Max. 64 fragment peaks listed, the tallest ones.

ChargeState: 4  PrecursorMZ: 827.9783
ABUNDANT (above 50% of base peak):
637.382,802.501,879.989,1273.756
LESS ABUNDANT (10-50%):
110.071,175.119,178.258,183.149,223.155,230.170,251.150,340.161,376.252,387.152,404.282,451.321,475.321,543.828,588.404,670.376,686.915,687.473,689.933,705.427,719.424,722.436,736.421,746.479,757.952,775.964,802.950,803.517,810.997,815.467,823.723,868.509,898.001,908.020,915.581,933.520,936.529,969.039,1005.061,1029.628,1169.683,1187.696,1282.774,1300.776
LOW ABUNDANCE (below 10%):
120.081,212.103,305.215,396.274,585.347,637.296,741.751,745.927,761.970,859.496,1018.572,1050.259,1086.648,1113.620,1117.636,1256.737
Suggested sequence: (+304.21)-AVLVDLNGTLHIEDAAVPGAQEALK(+304.21)R 0.99
Monoisotopic mass: 3307.8749 Da; Precursor error: +2.8 ppm; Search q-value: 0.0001; Protein: Haloacid dehalogenase-like hydrolase domain-containing protein 2 (Hdhd2, Q3UGR5); Residues: 9-34; Species: Mus musculus; Precursor neutral mass: 3307.884 Da; Order not shown by the fragments: P18-E22, A23-K25
Ions assigned: Imm-H at 110.071 | y1 at 175.119 | internal LH-CO at 223.155 | internal LH at 251.150 | tag ion at 305.215 | b1 at 376.252 | internal EDAA at 387.152 | y4^2+ at 396.274 | b2 at 475.321 | b3 at 588.404 | y9^2+ at 637.382 | y16^3+ at 670.376 | y10^2+ at 686.915 | b4 at 687.473 | b11^2+ at 719.424 | y11^2+ at 722.436 | y18^3+ at 741.751 | internal EALK(+304.21) at 746.479 | y12^2+ at 757.952 | b12^2+ at 775.964 | b5 at 802.501 | y13^2+ at 815.467 | precursor-NH3^4+ at 823.723 | y14^2+ at 879.989 | b14^2+ at 898.001 | b6 at 915.581 | b15^2+ at 933.520 | y15^2+ at 936.529 | b16^2+ at 969.039 | y16^2+ at 1005.061 | b17^2+ at 1018.572 | b7 at 1029.628 | b8 at 1086.648 | b9-H2O at 1169.683 | b9 at 1187.696 | y9-NH3 at 1256.737 | y9 at 1273.756 | b10-H2O at 1282.774 | b10 at 1300.776

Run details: Organism: Mus musculus. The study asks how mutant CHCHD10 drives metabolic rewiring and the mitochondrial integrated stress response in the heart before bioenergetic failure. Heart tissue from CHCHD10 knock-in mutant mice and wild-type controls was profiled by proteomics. Cleavage enzyme: trypsin. How were the spectra acquired? On Orbitrap Fusion Lumos, using HCD.